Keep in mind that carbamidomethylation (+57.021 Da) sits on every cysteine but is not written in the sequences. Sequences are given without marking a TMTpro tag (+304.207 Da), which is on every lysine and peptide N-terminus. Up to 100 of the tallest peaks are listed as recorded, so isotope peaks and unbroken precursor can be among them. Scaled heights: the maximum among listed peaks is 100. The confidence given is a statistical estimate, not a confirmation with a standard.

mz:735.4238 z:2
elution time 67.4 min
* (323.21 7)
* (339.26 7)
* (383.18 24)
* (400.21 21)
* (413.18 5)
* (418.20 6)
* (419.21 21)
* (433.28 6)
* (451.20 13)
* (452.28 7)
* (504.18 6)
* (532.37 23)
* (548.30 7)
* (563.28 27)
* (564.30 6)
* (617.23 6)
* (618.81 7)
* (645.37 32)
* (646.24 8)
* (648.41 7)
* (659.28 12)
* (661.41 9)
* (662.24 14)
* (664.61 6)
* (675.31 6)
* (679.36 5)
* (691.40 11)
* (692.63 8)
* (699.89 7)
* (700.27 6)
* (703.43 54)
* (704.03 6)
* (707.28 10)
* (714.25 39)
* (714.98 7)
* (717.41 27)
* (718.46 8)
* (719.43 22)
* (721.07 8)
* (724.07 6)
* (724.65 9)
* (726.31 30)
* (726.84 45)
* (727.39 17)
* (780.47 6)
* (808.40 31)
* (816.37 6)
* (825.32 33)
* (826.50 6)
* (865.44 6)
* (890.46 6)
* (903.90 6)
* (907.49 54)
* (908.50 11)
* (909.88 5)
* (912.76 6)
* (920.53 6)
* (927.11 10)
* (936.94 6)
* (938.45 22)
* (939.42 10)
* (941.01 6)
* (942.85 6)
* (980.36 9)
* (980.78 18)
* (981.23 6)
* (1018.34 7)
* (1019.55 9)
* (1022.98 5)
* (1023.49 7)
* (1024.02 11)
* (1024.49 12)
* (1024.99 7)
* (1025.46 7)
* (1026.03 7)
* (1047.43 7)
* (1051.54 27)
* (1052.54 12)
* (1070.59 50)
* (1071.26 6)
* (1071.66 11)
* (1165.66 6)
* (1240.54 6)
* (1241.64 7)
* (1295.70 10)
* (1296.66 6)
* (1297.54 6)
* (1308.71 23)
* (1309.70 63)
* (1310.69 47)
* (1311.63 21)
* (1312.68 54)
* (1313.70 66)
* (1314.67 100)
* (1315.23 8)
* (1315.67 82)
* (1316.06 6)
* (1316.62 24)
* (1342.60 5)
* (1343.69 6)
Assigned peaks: {"400.21": "y3", "563.28": "y4", "662.24": "y5", "825.32": "y6", "413.18": "y6²⁺", "938.45": "y7", "1051.54": "y8", "419.21": "b1", "532.37": "b2", "645.37": "b3", "808.40": "b4", "907.49": "b5", "1070.59": "b6", "1295.70": "b8", "383.18": "y3-NH3", "890.46": "b5-NH3", "780.47": "a4", "726.84": "prec-H2O²⁺", "564.30": "y4+i", "646.24": "b3+i", "826.50": "y6+i", "908.50": "b5+i", "939.42": "y7+i", "1296.66": "b8+i"}
Proposed peptide: NLLYVYPQR
Match confidence: high, 99%
Modified residues: only the fixed ones | Elemental formula: C63[13C]7H109N15[15N]2O17 | Calculated monoisotopic mass: 1468.8363 Da | Matched intensity: 31% | Bond coverage: 7 of 8 | Source protein: Dedicator of cytokinesis protein 8 (DOCK8, Q8NF50) | Position in protein: 561-569 | Protein's organism: Homo sapiens | Neutral mass: 1468.833 Da | Order not fixed by the main ion series: P7-Q8

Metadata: Sampled organism(s): Homo sapiens. The sample: strain: Ramos; material: cells; extract: streptavidin enrichment of probe-labelled proteins (protein-directed ABPP); method: TMT multiplex, MS3, Orbitrap; multiplexed conditions: DMSO or competitors FWG-1A, FWG-1B, FWG-2A, FWG-2B (50 µM, 3 h) followed by alkyne probes FWG-3A, FWG-3B, FWG-4A, FWG-4B (10 µM, 1 h); fraction: 10. Proteins were proteolysed with trypsin. Ions fragmented via CID. Fragment masses are of low resolution, good to about 0.5 m/z.